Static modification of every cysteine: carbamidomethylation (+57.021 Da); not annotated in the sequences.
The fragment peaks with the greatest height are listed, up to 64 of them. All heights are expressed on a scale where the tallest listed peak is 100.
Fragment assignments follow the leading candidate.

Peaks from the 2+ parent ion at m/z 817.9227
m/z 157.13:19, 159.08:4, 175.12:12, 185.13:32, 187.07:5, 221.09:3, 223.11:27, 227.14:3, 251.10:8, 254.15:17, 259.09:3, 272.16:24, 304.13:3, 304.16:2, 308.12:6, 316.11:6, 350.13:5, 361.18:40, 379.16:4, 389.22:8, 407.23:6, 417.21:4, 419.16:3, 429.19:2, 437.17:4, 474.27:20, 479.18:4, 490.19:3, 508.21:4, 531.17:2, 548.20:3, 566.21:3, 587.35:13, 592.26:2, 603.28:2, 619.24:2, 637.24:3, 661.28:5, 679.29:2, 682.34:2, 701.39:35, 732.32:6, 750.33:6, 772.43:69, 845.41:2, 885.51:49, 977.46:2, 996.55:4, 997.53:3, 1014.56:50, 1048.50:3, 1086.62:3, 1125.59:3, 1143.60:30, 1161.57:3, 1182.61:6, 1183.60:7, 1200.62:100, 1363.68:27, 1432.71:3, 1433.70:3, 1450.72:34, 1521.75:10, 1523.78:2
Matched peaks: [(175.12, "y1 +R"), (304.16, "y2 +E"), (361.18, "y3 +G"), (474.27, "y4 +I"), (587.35, "y5 +L"), (701.39, "y6 +N"), (772.43, "y7 +A"), (885.51, "y8 +L"), (1014.56, "y9 +E"), (1143.60, "y10 +E"), (1200.62, "y11 +G"), (1363.68, "y12 +Y"), (682.34, "y12^2"), (1450.72, "y13 +S"), (1521.75, "y14 +A"), (185.13, "b2 +IA"), (272.16, "b3 +S"), (750.33, "b7"), (1048.50, "b10 +LAN"), (1161.57, "b11 +L"), (996.55, "y9-H2O"), (997.53, "y9-NH3"), (1125.59, "y10-H2O"), (1182.61, "y11-H2O"), (1183.60, "y11-NH3"), (1432.71, "y13-H2O"), (1433.70, "y13-NH3"), (254.15, "b3-H2O"), (417.21, "b4-H2O"), (603.28, "b6-H2O"), (732.32, "b7-H2O"), (845.41, "b8-H2O"), (157.13, "a2"), (159.08, "internal AS"), (187.07, "internal GE"), (221.09, "internal YG"), (223.11, "internal SY-CO"), (251.10, "internal SY"), (259.09, "internal EE"), (308.12, "internal SYG"), (316.11, "internal GEE"), (350.13, "internal YGE"), (379.16, "internal ASYG"), (429.19, "internal GEEL"), (437.17, "internal SYGE"), (479.18, "internal YGEE")]
Assignment: IASYGEELANLIGER (secure)
Precursor mass error: -0.2 ppm; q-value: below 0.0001; Source protein: Peptidoglycan associated lipoprotein (pal, O67903); Organism: Aquifex aeolicus; Measured neutral mass: 1633.831 Da

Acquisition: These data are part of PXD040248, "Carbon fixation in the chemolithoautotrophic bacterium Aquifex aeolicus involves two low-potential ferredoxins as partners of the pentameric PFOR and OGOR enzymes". Species sampled: Aquifex aeolicus. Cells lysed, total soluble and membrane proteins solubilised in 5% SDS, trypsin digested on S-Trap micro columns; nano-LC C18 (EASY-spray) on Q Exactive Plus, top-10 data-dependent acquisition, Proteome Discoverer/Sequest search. Sample conditions: strain: VF5; material: cells; medium: SME mineral medium with thiosulfate under H2/CO2; time: late exponential phase; extract: total protein extract (5% SDS), S-Trap digestion. Digestion protease: trypsin. The method of fragmentation was HCD.